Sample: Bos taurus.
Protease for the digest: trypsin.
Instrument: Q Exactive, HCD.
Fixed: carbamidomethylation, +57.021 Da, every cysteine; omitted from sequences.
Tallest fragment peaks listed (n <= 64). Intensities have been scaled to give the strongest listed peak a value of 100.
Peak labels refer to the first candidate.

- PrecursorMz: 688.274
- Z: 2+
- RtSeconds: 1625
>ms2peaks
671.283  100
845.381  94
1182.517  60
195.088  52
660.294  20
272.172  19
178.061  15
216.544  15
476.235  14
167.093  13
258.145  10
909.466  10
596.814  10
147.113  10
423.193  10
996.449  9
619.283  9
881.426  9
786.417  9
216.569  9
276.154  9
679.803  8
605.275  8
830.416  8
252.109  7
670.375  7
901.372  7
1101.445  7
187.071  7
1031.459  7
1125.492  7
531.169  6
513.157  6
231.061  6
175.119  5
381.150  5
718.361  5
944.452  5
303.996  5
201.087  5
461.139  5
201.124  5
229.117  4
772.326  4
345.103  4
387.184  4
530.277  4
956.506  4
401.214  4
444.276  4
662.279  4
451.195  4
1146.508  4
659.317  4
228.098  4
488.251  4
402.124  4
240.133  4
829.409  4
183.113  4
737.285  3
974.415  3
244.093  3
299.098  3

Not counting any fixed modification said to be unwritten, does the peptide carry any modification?
No, none.

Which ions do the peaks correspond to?
175.12,y1
272.17,y2
401.21,y3
619.28,y5
845.38,y7
423.19,y7++
974.42,y8
231.06,b2
345.10,b4
402.12,b5
531.17,b6
513.16,b6-H2O
244.09,internal-GGE

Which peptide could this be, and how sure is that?
1) DDGGGEPESMEPR [confident]